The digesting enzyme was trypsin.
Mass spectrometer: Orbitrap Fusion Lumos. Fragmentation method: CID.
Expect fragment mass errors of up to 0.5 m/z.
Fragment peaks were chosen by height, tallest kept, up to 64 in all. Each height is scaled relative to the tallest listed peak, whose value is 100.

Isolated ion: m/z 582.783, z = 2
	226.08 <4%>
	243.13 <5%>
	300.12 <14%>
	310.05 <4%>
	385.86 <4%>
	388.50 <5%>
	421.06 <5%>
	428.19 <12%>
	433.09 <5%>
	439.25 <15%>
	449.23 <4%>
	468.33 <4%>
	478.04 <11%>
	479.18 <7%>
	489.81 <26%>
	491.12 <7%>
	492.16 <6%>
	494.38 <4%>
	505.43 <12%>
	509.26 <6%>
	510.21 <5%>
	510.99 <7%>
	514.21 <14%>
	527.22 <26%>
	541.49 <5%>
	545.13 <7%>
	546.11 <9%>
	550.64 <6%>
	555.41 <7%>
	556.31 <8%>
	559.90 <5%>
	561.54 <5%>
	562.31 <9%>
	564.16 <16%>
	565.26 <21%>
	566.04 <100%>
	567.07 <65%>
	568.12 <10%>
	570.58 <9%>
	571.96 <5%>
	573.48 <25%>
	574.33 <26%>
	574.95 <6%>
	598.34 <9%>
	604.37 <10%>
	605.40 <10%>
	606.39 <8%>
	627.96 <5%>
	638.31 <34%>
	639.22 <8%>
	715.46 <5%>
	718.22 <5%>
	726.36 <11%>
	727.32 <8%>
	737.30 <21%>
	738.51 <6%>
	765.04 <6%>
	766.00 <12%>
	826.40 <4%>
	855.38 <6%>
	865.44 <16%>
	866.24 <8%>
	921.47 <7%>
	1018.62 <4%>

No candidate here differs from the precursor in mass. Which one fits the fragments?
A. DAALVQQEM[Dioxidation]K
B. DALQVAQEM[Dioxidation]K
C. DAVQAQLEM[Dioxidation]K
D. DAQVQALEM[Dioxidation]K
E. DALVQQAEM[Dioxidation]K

The answer is B. A count of matched b and y ions gives 8 for A, 15 for B, 6 for C, 6 for D and 13 for E.

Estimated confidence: 90%
Fragment ions: b3 300.12, y2 310.05, b4 428.19, y3 439.25, y8^2 489.81, b5-H2O 509.26, b5 527.22, b6 598.34, y5 638.31, y5 isotope 639.22, b7 726.36, y6 737.30, b8 855.38, y7 865.44